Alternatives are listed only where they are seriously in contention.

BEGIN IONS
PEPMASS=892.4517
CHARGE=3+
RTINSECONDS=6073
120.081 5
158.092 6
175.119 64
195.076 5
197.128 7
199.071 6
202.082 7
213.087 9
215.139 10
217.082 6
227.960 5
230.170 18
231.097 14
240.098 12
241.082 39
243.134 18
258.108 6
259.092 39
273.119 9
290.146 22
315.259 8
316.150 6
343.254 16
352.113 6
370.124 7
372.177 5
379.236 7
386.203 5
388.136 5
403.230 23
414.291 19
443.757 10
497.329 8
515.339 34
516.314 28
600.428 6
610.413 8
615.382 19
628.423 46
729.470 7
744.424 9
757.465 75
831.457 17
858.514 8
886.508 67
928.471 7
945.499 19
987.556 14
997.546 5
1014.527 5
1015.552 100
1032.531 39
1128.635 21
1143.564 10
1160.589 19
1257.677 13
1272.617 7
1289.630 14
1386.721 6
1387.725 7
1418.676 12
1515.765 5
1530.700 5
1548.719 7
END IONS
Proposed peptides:
#1 [TMT6plex]-IATLEEELEEEQSNSEVLLDR, probability 0.99
Modified residues: a TMT 6/10/11-plex tag on the N-terminus; Chemical formula: C110[13C]4H188N27[15N]O45; Precursor error: -2.1 ppm; Backbone bonds with an ion: 20 of 20; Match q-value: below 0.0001; Residues whose order the peaks leave open: none
Fragment matches:
- y1, 175.119
- y2, 290.146
- y3, 403.230
- y4, 516.314
- y5, 615.382
- y6, 744.424
- y7, 831.457
- y8, 945.499
- y9, 1032.531
- y10, 1160.589
- y11, 1289.630
- y12, 1418.676
- b1, 343.254
- b2, 414.291
- b3, 515.339
- b4, 628.423
- b5, 757.465
- b6, 886.508
- b7, 1015.552
- b8, 1128.635
- b9, 1257.677
- b10, 1386.721
- b11, 1515.765
- y1-NH3, 158.092
- y2-NH3, 273.119
- y3-NH3, 386.203
- y8-NH3, 928.471
- y9-H2O, 1014.527
- y10-NH3, 1143.564
- y11-NH3, 1272.617
- y13-NH3, 1530.700
- b3-H2O, 497.329
- b4-H2O, 610.413
- b7-H2O, 997.546
- a1, 315.259
- a4, 600.428
- a5, 729.470
- a6, 858.514
- a7, 987.556
- TL-H2O internal, 197.128
- SE-H2O internal, 199.071
- SN internal, 202.082
- TL internal, 215.139
- SE internal, 217.082
- EE-CO internal, 231.097
- EQ-H2O internal, 240.098
- EE-H2O internal, 241.082
- LE internal, 243.134
- EQ internal, 258.108
- EE internal, 259.092
- SEV internal, 316.150
- EEE-H2O internal, 370.124
- LEE internal, 372.177
- EEE internal, 388.136
- intact tag, 230.170
- b10 isotope, 1387.725

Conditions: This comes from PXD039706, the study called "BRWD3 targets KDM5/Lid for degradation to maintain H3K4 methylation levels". The sample under study is from Drosophila melanogaster. The sample: material: embryos; time: 18-24 h after egg laying; extract: anti-HA immunoprecipitation; mixed conditions: BRWD3-HA IP and Oregon-R control IP, 3 replicates each. For digestion, trypsin was used. Peptides were fragmented with HCD and the spectra were recorded on Orbitrap Fusion.